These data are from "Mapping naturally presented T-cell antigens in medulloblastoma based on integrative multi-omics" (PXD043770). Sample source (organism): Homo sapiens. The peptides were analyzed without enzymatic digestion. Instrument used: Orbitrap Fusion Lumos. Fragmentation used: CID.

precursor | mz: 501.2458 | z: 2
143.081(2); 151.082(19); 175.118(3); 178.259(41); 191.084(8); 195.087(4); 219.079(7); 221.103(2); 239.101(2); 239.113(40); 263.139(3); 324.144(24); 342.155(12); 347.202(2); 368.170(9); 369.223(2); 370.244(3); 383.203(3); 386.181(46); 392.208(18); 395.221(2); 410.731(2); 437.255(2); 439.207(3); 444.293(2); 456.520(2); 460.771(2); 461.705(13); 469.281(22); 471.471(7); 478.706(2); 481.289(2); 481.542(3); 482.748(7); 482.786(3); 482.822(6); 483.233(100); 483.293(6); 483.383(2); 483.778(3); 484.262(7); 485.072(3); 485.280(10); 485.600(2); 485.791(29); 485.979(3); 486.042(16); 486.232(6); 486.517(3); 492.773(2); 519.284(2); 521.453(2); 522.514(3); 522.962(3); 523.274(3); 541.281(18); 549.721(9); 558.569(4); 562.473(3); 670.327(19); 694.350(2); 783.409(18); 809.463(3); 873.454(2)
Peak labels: y6 (670.33); y7^2+ (392.21); y7 (783.41); y5 (541.28); a2 (191.08); y4 (484.26); b2 (219.08); y7-18^2+ (383.20); y1 (175.12); y5-18 (523.27); y3 (347.20)
ID: SMLEGHTAR
P(correct): 99%
Alternatives: none
Mods: none; Molecular formula: C40H68N14O14S; Calculated mass: 1000.4760 Da; Intensity explained: 18%; Backbone bonds with an ion: 6 of 8; Protein match: Fizzy-related protein homolog (FZR1, Q9UM11); Species: Homo sapiens; Neutral mass: 1000.477 Da